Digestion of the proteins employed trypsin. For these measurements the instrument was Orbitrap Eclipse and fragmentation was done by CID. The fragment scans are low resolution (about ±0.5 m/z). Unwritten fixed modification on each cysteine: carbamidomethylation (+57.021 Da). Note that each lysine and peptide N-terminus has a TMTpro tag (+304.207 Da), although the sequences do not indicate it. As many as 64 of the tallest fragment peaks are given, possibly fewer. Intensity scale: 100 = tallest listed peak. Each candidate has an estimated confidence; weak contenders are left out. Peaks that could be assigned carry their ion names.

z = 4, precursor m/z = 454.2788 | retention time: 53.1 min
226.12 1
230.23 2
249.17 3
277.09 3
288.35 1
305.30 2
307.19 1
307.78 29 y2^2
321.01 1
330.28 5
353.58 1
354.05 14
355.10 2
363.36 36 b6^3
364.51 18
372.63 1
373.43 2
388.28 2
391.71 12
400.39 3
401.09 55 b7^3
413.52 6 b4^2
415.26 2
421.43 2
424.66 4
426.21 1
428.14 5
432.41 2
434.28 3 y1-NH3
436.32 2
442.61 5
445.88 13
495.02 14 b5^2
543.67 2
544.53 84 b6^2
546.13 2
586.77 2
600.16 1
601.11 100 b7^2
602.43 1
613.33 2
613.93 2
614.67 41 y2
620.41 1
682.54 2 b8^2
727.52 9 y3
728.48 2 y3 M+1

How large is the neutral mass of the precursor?
1813.086 Da, which is the difference m/z − 1.00728 multiplied by 4.

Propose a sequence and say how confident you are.
RLNHYVLYK
Estimated probability: 95%
Other candidates: none found

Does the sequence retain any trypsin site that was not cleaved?
Total missed: 1 (after R1).

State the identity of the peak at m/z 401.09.
m/z 401.09 is due to b7^3, that is, the first 7 residues (RLNHYVL), charge 3+.